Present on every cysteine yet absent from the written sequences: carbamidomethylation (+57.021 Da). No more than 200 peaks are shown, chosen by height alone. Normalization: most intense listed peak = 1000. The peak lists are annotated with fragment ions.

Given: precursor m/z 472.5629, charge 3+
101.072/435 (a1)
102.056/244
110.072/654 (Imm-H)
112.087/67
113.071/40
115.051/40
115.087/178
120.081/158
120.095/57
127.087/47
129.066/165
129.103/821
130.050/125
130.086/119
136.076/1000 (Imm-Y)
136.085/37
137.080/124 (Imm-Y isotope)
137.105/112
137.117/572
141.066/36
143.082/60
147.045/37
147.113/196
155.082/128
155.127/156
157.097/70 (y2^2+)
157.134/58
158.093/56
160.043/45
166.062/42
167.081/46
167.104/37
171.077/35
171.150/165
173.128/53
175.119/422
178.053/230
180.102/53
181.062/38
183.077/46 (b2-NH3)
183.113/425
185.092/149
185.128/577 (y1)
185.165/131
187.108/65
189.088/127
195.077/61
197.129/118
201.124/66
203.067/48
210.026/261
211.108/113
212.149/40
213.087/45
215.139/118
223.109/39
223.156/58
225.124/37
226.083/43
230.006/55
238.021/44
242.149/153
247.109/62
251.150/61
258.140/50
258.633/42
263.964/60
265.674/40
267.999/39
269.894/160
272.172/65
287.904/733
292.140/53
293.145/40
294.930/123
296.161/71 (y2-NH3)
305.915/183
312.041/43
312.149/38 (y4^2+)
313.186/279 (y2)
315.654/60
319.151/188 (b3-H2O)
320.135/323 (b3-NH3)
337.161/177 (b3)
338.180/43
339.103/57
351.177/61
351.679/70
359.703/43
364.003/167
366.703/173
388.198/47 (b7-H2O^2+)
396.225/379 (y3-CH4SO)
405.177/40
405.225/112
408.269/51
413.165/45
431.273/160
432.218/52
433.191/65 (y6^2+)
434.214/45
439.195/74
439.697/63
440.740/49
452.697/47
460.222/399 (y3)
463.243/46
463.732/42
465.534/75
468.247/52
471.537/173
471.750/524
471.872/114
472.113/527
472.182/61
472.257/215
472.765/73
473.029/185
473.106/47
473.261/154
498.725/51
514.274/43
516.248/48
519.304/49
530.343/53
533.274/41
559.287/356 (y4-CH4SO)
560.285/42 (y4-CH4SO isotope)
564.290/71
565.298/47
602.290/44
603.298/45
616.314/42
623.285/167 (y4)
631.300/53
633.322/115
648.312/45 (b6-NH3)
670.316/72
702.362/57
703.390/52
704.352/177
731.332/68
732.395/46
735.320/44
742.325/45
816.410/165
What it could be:
#1 QAHLTNQYM(+15.99)QR(+10.01) | 99%
Error: +1.2 ppm; Backbone bonds with an ion: 6 of 10; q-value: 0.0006; Stretches of unproven order: Q1-H3, L4-T5, N6-Q7

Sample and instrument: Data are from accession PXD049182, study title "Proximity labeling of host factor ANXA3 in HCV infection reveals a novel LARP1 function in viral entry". Recorded for this sample: organism: Homo sapiens; hepatitis C virus; strain: Huh7.5; material: cell lysate streptavidin pull-down; extract: biotinylated proteins, streptavidin enrichment, in-gel trypsin digest. The enzyme used for digestion was trypsin. Spectra were recorded on Q Exactive using HCD fragmentation.